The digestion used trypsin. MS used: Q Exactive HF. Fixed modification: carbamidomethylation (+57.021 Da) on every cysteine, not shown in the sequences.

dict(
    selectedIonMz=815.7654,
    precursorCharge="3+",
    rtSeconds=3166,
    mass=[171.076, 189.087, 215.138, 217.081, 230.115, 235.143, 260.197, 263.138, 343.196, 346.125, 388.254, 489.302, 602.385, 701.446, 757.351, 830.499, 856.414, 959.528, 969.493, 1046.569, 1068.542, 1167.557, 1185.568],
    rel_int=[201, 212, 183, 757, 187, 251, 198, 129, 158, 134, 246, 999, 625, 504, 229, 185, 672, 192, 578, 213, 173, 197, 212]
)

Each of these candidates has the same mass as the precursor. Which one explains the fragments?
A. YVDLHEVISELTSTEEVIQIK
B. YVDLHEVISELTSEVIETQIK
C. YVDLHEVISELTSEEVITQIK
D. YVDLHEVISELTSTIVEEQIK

It is C, YVDLHEVISELTSEEVITQIK.

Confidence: 99%
Peak identities: 171.08 int TS-H2O, 189.09 int TS, 215.14 int LT, 217.08 int SE, 230.12 int TQ, 235.14 a_2, 260.20 y_2, 263.14 b_2, 343.20 int ITQ, 346.13 int SEE, 388.25 y_3, 489.30 y_4, 602.39 y_5, 701.45 y_6, 757.35 b_6, 830.50 y_7, 856.41 b_7, 959.53 y_8, 969.49 b_8, 1046.57 y_9, 1167.56 b_10-H2O, 1185.57 b_10